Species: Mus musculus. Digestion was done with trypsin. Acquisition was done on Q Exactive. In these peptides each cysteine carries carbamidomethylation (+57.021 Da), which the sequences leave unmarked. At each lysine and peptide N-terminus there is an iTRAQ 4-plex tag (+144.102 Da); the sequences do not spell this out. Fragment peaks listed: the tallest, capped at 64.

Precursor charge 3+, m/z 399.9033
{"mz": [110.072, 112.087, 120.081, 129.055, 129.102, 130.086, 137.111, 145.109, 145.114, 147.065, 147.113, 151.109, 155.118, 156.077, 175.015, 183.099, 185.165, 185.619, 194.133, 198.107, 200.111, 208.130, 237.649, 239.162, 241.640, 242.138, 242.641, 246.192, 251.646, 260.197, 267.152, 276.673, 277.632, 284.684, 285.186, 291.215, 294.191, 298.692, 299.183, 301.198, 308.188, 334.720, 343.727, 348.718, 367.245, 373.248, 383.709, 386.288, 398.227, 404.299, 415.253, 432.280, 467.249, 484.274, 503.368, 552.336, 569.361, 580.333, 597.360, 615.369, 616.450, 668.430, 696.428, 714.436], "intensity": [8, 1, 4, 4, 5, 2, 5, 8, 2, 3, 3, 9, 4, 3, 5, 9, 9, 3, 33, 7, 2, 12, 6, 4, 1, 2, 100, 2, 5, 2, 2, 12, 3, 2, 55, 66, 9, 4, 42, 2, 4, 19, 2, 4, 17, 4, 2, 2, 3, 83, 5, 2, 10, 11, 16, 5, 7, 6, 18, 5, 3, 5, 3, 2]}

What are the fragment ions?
[(291.22, "y1 +K"), (404.30, "y2 +L"), (503.37, "y3 +V"), (616.45, "y4 +L"), (151.11, "b1^2 +R"), (415.25, "b2 +N"), (208.13, "b2^2"), (386.29, "y2-H2O"), (398.23, "b2-NH3"), (484.27, "b3-H3PO4"), (242.64, "b3-H3PO4^2"), (597.36, "b4-H3PO4"), (299.18, "b4-H3PO4^2"), (696.43, "b5-H3PO4"), (348.72, "b5-H3PO4^2"), (367.25, "precursor-H3PO4^3"), (112.09, "immonium R-NH3"), (145.11, "whole tag")]

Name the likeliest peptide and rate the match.
  RNS[Phospho]LVLK: 99%